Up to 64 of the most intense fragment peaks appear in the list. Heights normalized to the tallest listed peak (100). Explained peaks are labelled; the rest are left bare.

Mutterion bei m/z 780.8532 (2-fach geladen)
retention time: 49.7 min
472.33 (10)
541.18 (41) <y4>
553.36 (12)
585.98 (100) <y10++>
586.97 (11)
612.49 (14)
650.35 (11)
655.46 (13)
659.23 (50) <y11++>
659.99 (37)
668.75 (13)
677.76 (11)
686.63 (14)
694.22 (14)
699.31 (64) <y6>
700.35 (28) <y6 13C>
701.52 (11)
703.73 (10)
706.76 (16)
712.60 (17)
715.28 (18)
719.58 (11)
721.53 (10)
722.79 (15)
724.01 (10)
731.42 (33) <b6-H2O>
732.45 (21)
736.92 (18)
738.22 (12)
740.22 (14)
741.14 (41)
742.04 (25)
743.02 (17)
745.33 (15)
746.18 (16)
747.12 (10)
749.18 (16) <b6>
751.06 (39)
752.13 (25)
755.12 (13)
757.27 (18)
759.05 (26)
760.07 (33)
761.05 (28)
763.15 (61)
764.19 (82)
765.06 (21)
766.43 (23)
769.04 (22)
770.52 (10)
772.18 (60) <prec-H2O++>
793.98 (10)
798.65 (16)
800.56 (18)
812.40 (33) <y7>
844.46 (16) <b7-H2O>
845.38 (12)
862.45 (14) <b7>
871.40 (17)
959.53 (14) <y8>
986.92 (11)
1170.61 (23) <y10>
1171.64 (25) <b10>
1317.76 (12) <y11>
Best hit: ENFPNFLSAC[Trioxidation]DKK
Confidence: 80%
Precursor neutral mass: 1559.692 Da

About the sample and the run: Proteolysis: trypsin. The instrument was LTQ Orbitrap Elite, and the fragmentation method was CID. Expect fragment mass errors of up to 0.5 m/z.